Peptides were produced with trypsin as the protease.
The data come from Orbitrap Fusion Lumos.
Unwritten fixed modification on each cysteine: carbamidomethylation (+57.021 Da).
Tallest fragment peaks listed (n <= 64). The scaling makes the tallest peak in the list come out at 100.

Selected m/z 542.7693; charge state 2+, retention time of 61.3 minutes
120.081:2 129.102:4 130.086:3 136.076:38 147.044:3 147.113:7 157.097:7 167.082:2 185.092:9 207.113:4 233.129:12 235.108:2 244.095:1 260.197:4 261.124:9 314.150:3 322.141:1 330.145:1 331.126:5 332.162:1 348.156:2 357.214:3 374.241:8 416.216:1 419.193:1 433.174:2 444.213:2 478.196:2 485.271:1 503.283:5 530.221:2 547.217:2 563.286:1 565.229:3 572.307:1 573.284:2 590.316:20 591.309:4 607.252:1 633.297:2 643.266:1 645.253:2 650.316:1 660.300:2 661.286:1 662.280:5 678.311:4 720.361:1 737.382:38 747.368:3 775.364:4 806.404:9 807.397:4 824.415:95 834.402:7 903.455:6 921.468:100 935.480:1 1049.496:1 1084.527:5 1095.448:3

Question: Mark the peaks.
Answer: 147.113 y1 +K, 260.197 y2 +L, 374.241 y3 +N, 503.283 y4 +E, 590.316 y5 +S, 737.382 y6 +F, 824.415 y7 +S, 921.468 y8 +P, 261.124 b2 +YP, 348.156 b3 +S, 129.102 y1-H2O, 130.086 y1-NH3, 357.214 y3-NH3, 485.271 y4-H2O, 572.307 y5-H2O, 573.284 y5-NH3, 720.361 y6-NH3, 806.404 y7-H2O, 807.397 y7-NH3, 903.455 y8-H2O, 330.145 b3-H2O, 233.129 a2, 1084.527 p, 157.097 int. PS-CO, 167.082 int. PS-H2O, 185.092 int. PS, 207.113 int. SF-CO, 235.108 int. SF, 244.095 int. EN, 314.150 int. PSF-H2O, 322.141 int. SFS, 331.126 int. SEN, 332.162 int. PSF, 419.193 int. PSFS, 444.213 int. SENL, 478.196 int. FSEN, 662.280 int. PSFSEN, 120.081 F immonium, 136.076 Y immonium

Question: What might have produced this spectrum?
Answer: {"YPSFSENLK": 0.99}